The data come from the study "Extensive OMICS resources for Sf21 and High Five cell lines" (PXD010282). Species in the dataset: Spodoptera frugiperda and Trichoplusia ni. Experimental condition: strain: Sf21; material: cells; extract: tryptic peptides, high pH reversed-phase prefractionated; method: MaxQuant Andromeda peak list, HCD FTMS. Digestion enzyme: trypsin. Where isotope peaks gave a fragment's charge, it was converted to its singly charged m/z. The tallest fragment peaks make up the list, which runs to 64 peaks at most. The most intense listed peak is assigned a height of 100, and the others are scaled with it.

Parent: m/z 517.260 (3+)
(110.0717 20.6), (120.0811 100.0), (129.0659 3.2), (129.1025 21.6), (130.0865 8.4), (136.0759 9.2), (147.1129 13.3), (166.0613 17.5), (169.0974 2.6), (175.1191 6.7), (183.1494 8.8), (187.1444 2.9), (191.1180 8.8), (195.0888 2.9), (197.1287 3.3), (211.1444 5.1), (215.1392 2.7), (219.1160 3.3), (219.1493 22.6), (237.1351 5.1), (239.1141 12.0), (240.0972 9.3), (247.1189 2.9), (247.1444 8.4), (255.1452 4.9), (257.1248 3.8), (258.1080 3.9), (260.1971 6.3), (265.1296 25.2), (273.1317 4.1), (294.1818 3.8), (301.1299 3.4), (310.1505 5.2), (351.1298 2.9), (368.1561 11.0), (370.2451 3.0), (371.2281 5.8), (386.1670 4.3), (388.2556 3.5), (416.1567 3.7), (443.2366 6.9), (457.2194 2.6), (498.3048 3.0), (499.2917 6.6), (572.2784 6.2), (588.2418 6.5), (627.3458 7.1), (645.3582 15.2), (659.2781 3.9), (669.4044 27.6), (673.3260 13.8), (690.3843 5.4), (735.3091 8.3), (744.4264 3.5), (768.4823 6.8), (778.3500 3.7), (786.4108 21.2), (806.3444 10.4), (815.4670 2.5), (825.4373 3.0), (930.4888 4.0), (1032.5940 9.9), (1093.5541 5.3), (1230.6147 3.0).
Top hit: FATHYDAVEQQLK
Match confidence: 99%
Mods: none; Calculated mass: 1548.7573 Da; Explained intensity: 58%; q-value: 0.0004; Order not fixed by the main ion series: F1-A2, E9-Q10
Assignments: imm. F 120.0811, y1-H2O+ 129.1025, imm. H 110.0717, y5+ 645.3582, y1+ 147.1129, internal TH 239.1141, b6++ 368.1561, b7+ 806.3444, internal EQ-H2O 240.0972, imm. Y 136.0759, a2+ 191.1180, y1-NH3+ 130.0865, b6+ 735.3091, y5-H2O+ 627.3458, y4-NH3+ 499.2917, y2+ 260.1971, y3-NH3+ 371.2281, y9+ 1093.5541, internal ATH 310.1505, internal EQQ 386.1670, y8+ 930.4888, internal EQ 258.1080, internal QQ 257.1248, internal HYD 416.1567, a7+ 778.3500, y6+ 744.4264, y3+ 388.2556, internal HY 301.1299, b2+ 219.1160, y3-H2O+ 370.2451, y4-H2O+ 498.3048, y10+ 1230.6147, b4+ 457.2194, y7+ 815.4670